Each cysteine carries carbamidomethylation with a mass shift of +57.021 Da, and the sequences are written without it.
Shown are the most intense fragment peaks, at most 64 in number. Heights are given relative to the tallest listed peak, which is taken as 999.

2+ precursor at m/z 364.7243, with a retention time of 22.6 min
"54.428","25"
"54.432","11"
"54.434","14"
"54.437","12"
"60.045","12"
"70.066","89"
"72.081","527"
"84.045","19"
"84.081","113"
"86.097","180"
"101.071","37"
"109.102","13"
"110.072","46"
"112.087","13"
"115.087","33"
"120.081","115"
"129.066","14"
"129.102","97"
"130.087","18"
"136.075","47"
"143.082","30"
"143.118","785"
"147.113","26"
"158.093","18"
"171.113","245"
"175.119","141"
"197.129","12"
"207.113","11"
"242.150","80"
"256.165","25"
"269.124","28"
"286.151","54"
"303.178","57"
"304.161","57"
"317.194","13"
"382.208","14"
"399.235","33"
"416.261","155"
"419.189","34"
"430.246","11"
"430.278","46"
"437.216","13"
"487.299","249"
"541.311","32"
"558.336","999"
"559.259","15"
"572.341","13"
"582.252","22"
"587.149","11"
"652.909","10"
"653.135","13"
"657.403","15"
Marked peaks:
ion	m/z
y5	558.336
a2	143.118
imm V	72.081
y4	487.299
b2	171.113
imm L/I	86.097
y3	416.261
y1	175.119
b3	242.150
y2	303.178
y2-NH3	286.151
imm Q	101.071
int. AA-CO	115.087
y3-NH3	399.235
y5-NH3	541.311
int. AA	143.082
int. AAL	256.165
imm Q-NH3	84.045
y1-NH3	158.093
y6	657.403
imm R-NH3	112.087
Top hit: AVAALQR (prob. 0.99)
Chemical formula: C31H57N11O9
Share of listed intensity explained: 79%
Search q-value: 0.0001
From protein: Spectrin beta chain (A0A3Q0KNV9)

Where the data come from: Species of origin: Schistosoma mansoni. Sample conditions: material: esophageal fragment; time: adult, 45 days after mouse infection. Digestion protease: trypsin.